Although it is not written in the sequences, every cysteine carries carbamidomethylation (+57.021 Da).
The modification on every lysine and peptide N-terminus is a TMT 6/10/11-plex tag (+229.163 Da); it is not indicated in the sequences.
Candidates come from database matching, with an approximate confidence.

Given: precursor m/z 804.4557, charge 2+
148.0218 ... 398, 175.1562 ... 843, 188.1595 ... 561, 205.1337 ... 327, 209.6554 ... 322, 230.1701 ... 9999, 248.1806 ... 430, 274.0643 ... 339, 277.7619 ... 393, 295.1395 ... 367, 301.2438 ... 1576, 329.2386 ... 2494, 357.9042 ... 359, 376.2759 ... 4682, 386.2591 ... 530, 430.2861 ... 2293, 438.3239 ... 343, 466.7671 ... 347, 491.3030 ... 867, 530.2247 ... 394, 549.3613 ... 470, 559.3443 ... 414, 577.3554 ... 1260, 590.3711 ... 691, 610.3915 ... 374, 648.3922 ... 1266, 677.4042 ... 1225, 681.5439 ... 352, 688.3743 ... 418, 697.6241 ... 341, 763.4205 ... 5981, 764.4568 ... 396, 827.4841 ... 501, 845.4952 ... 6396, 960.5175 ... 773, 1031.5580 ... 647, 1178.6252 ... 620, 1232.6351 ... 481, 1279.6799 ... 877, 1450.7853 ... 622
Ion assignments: 376.2759 (y1 +K), 491.3030 (y2 +D), 590.3711 (y3 +V), 677.4042 (y4 +S), 845.4952 (y6 +PA), 960.5175 (y7 +D), 1031.5580 (y8 +A), 1178.6252 (y9 +F), 1279.6799 (y10 +T), 329.2386 (b1 +V), 430.2861 (b2 +T), 577.3554 (b3 +F), 648.3922 (b4 +A), 763.4205 (b5 +D), 1232.6351 (b10), 827.4841 (y6-H2O), 559.3443 (b3-H2O), 301.2438 (a1), 549.3613 (a3), 230.1701 (cleaved tag)
Ranked matches: {"VTFADPASVDK": 0.99}
Molecular formula: C67[13C]8H120N14[15N]2O22
Monoisotopic mass: 1606.8972 Da
Intensity explained: 84%
Bond coverage: 9 of 10
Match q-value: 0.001

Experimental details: Sample from Mus musculus. The sample: strain: C57BL/6J; genotype: wild type. Digest: trypsin. Data acquired on Orbitrap Fusion Lumos.